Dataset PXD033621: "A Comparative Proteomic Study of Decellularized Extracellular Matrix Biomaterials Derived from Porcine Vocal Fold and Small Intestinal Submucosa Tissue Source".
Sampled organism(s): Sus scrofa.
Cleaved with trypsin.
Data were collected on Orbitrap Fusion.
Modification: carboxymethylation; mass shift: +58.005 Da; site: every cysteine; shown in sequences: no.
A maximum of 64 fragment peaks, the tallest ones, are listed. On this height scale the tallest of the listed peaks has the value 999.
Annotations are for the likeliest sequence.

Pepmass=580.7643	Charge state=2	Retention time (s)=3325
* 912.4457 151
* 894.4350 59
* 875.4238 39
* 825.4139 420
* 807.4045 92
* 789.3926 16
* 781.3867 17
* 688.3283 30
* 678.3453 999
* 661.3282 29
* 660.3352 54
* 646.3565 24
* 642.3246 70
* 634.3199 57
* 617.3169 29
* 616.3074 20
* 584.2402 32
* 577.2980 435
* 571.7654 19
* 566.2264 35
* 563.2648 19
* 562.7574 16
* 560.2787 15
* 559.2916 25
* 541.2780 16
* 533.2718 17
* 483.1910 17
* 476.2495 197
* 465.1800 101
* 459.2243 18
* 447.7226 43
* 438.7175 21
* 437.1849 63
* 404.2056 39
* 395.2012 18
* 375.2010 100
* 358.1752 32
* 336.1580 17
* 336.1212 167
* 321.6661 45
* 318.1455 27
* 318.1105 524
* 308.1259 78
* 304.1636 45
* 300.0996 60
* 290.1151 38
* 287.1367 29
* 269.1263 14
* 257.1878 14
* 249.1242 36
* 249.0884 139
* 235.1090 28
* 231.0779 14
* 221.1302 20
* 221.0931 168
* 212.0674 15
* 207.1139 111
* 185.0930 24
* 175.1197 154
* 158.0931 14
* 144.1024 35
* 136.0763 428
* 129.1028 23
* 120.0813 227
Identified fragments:
- Imm-F, 120.0813
- Imm-Y, 136.0763
- y1-17, 158.0931
- y1, 175.1197
- int SF-28, 207.1139
- a2, 221.0931
- int FT-28, 221.1302
- b2-18, 231.0779
- int SF, 235.1090
- b2, 249.0884
- int FT, 249.1242
- y2-17, 287.1367
- y2, 304.1636
- a3, 308.1259
- b3-18, 318.1105
- int SFT-18, 318.1455
- b3, 336.1212
- int SFT, 336.1580
- y3-17, 358.1752
- y3, 375.2010
- y7-18^2, 404.2056
- y8-18^2, 447.7226
- y4-17, 459.2243
- b4-18, 465.1800
- y4, 476.2495
- b4, 483.1910
- y5-18, 559.2916
- b5-18, 566.2264
- prec-18^2, 571.7654
- y5, 577.2980
- b5, 584.2402
- y6-18, 660.3352
- y6, 678.3453
- y7-18, 807.4045
- y7, 825.4139
- y8-18, 894.4350
- y8, 912.4457
Best hit: [Formyl]-GYSFTTTAER
P(correct): 90%
Modifications: formylation on the N-terminus; Explained intensity: 87%; Bond coverage: 8 of 9; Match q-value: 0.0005; Measured neutral mass: 1159.514 Da